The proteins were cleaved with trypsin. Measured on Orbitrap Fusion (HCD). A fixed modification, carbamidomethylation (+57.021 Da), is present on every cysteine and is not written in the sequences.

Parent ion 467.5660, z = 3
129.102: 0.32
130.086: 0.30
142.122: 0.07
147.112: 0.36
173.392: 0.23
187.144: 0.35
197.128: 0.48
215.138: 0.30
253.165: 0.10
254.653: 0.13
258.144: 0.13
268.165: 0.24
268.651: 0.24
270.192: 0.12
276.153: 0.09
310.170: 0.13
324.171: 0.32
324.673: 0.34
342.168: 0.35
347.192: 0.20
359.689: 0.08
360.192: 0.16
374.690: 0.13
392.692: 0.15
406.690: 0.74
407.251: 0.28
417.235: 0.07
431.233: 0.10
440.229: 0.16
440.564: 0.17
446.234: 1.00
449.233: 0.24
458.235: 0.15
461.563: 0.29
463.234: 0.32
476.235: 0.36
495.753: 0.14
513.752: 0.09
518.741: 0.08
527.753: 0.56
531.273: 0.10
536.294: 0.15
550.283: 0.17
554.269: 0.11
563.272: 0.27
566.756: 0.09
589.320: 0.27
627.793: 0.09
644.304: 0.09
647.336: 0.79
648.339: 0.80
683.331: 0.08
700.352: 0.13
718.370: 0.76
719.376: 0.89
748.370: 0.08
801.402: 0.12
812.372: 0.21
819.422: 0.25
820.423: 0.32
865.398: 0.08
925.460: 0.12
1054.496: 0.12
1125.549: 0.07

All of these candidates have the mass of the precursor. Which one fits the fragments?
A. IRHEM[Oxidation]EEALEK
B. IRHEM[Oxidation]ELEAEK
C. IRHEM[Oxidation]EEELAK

The answer is B. Looking at matched b and y ions, we get 18 for A, 22 for B and 15 for C.

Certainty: 0.99
Labelled peaks: 446.234 -> prec-CH4SO³⁺; 406.690 -> b6²⁺; 527.753 -> b8²⁺; 147.112 -> y1; 476.235 -> y4; 342.168 -> b5²⁺; 463.234 -> b7²⁺; 129.102 -> y1-H2O; 130.086 -> y1-NH3; 461.563 -> prec-H2O³⁺; 407.251 -> b3; 563.272 -> b9²⁺; 589.320 -> y5; 268.651 -> b4²⁺; 812.372 -> b6; 347.192 -> y3; 536.294 -> b4; 700.352 -> y6-H2O; 258.144 -> y2-H2O; 801.402 -> y7-CH4SO; 270.192 -> b2; 1054.496 -> b8; 925.460 -> b7; 554.269 -> b9-H2O²⁺; 253.165 -> b2-NH3; 627.793 -> b10²⁺; 644.304 -> y10²⁺; 276.153 -> y2; 748.370 -> b6-CH4SO; 865.398 -> y7; 359.689 -> y6²⁺; 683.331 -> b5